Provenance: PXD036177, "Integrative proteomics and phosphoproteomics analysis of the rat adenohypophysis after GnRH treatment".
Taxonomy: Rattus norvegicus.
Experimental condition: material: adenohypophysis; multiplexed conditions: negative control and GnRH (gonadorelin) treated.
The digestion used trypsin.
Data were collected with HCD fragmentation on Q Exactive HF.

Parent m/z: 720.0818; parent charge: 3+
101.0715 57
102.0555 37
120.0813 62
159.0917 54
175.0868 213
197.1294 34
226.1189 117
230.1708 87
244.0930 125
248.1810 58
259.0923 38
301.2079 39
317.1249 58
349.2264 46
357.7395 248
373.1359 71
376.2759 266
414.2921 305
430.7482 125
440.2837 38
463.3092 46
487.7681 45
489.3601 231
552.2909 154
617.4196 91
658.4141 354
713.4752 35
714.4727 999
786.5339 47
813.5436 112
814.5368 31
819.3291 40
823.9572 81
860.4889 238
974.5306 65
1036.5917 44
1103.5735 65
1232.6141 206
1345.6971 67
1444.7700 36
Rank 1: [+229.1629]-ALPFW[+15.9949]NEEIVPQIK[+229.1629], probability 90%
Modifications: a TMT 6/10/11-plex tag on the N-terminus, oxidation on W5 and a TMT 6/10/11-plex tag on K14
Formula: C97[13C]8H162N20[15N]2O26
Theoretical neutral mass: 2157.2240 Da
Precursor error: -0.2 ppm
Share of listed intensity explained: 82%
Bond coverage: 12 of 13
Protein: Phosphoglycerate mutase 1 (Pgam1, P25113)
Location: 163-176
Species: Rattus norvegicus
Assigned peaks:
imm Q 101.0715
imm E 102.0555
imm F 120.0813
imm W 159.0917
int(VP) 197.1294
int(PQ) 226.1189
intact tag 230.1708
int(NE) 244.0930
int(EE) 259.0923
b1 301.2079
int(W[+15.9949]N) 317.1249
y4-NH3 2+ 349.2264
y4 2+ 357.7395
int(NEE) 373.1359
y1 376.2759
b2 414.2921
y2 489.3601
y3 617.4196
b4 658.4141
y4 714.4727
y5 813.5436
int(PFW[+15.9949]NEE) 819.3291
b5 860.4889
b6 974.5306
b7 1103.5735
b8 1232.6141
b9 1345.6971
b10 1444.7700